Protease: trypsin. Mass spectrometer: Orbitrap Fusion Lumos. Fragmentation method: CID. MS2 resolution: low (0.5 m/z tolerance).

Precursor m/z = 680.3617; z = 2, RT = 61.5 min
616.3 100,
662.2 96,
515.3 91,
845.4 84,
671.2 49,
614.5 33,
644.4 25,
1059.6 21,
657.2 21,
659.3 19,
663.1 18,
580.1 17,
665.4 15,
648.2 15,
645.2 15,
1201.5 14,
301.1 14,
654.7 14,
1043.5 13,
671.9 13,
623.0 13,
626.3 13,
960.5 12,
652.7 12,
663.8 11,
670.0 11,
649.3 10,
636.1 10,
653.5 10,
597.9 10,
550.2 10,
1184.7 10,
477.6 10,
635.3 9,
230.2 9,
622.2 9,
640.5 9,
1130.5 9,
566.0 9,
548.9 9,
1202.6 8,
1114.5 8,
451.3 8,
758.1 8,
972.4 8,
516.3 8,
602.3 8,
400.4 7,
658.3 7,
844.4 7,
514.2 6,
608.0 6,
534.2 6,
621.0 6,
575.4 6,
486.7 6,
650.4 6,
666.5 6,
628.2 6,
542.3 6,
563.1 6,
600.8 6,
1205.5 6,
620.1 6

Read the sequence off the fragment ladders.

The precursor's neutral mass is 1358.709 Da, given m/z 680.3617 and charge 2+.

y series read C-terminus first; origin at water plus a proton (19.018):
y(n) 644.4: +625.4 = a gap that this step does not resolve
y(n) 845.4: +201.0 = possibly N + S
y(n) 960.5: +115.1 = D
y(n) 1059.6: +99.1 = V
Last y ion to MH+: 300.1 = A with the terminal +229.16

Starting from a proton (1.007), the b series reads from the N-terminus:
b1 301.1: +300.1 = A with the terminal +229.16
b2 400.4: +99.3 = V
b3 515.3: +114.9 = D
b4 602.3: +87.0 = S
b5 659.3: +57.0 = G
b7 844.4: +185.1 = possibly A + N, or G + Q
b(n) 972.4: +128.0 = possibly Q, or A + G
b(n) 1043.5: +71.1 = A
b(n) 1114.5: +71.0 = A
What is left from the last b ion to MH+ less water: 227.2 = possibly A + R, or L/I + N, or Q + V

The complement of y 644.4 lies 57.0 from b 659.3: G
The complement of y 644.4 lies 128.1 from b 844.4: Q

Reading, N- to C-terminus: [+229.1629]-AVDSGGQ{128.0}AA{227.2} (unresolved stretches are given as masses).

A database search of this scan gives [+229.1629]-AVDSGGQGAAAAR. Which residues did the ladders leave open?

Gap 128.0 -> GA (128.059)
Gap 227.2 -> AR (227.138)
Calculated mass 1358.711 Da; observed 1358.709 Da.

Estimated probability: 0.99
Matched peaks: 515.3 (b3), 845.4 (y10), 671.2 (precursor-H2O 2+), 644.4 (y7), 1059.6 (y12), 659.3 (b5), 301.1 (b1), 1043.5 (b10), 960.5 (y11), 1114.5 (b11), 972.4 (b9), 602.3 (b4), 400.4 (b2), 844.4 (b7)